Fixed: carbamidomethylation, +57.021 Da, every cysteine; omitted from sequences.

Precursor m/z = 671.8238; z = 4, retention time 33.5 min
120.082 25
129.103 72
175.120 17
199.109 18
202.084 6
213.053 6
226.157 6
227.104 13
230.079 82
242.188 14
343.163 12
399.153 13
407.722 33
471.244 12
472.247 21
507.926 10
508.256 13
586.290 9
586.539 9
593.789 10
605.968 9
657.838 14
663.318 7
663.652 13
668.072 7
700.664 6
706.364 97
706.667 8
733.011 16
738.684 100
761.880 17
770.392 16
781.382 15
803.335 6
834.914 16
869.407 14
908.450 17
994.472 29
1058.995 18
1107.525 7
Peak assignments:
120.082	imm F
175.120	y1
199.109	PE-CO internal
202.084	a2
213.053	b2-NH3
226.157	KP internal
227.104	PE internal
230.079	b2
242.188	LK internal
343.163	b3
399.153	PEGD internal
407.722	y6 2+
471.244	y11 3+
586.290	y19 4+
586.539	y19 4+ M+1
593.789	y9 2+
605.968	y14 3+
657.838	y10 2+
663.318	y16 3+
663.652	y16 3+ M+1
706.364	y11 2+
738.684	y18 3+
761.880	y12-NH3 2+
770.392	y12 2+
781.382	y19 3+
834.914	y13 2+
869.407	b8
908.450	y14 2+
994.472	y16 2+
1058.995	y17 2+
1107.525	y18 2+
Matches: {"DNLKPEGDFEQPKQDEWRPAER": "99%"}
Calculated mass: 2683.2627 Da
Share of listed intensity explained: 81%
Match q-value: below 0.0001
Organism: Trichoplusia ni
Measured neutral mass: 2683.266 Da
Order not shown by the fragments: D1-N2, G7-D8, Q14-E16, W17-E21

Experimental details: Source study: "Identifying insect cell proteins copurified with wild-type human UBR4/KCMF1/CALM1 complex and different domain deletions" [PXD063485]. This one is from Trichoplusia ni. The sample: strain: High Five cells; material: purified recombinant human UBR4/KCMF1/CALM1 complex with copurified insect proteins; extract: HisTrap affinity and size-exclusion purification. The protease used was trypsin. Fragmentation was carried out by HCD, with Orbitrap Exploris 480 as the instrument.